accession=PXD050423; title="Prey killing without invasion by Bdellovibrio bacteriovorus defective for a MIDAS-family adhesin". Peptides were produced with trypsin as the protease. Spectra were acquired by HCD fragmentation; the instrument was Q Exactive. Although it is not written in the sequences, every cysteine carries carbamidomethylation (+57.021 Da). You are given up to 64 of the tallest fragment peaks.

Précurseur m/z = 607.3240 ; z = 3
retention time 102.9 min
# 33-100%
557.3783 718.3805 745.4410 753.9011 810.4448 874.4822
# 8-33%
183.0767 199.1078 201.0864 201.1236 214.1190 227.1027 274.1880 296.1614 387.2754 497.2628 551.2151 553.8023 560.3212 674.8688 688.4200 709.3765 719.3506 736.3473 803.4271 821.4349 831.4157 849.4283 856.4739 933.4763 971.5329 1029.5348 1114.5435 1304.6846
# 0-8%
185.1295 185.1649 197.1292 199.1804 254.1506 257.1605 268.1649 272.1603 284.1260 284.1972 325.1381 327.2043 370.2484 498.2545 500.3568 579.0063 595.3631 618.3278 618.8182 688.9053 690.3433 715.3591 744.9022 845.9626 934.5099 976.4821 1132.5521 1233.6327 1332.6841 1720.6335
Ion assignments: 274.1880 -> y(2)+ +VR, 387.2754 -> y(3)+ +I, 500.3568 -> y(4)+ +L, 557.3783 -> y(5)+ +G, 688.4200 -> y(6)+ +M, 745.4410 -> y(7)+ +G, 874.4822 -> y(8)+ +E, 971.5329 -> y(9)+ +P, 618.3278 -> y(11)++ +E[Cation:Na]L, 674.8688 -> y(12)++ +L, 718.3805 -> y(13)++ +S, 753.9011 -> y(14)++ +A, 810.4448 -> y(15)++ +L, 845.9626 -> y(16)++ +A, 201.0864 -> b(2)+ +EA, 736.3473 -> b(7)+, 849.4283 -> b(8)+ +L, 1132.5521 -> b(11)+ +PEG, 257.1605 -> y(2)-NH3+, 370.2484 -> y(3)-NH3+, 856.4739 -> y(8)-H2O+, 709.3765 -> y(13)-H2O++, 744.9022 -> y(14)-H2O++, 183.0767 -> b(2)-H2O+, 296.1614 -> b(3)-H2O+, 831.4157 -> b(8)-H2O+, 1114.5435 -> b(11)-H2O+, 821.4349 -> a(8)+, 185.1295 -> int(AL), 199.1078 -> int(PE-CO), 201.1236 -> int(SL), 227.1027 -> int(PE), 254.1506 -> int(LAS-H2O), 272.1603 -> int(LAS), 284.1260 -> int(PEG), 284.1972 -> int(GLI)
Best candidate: EALASLELPEGMGLIVR and a sodium ion in place of a proton (+21.982 Da), position not fixed by the fragments (90%)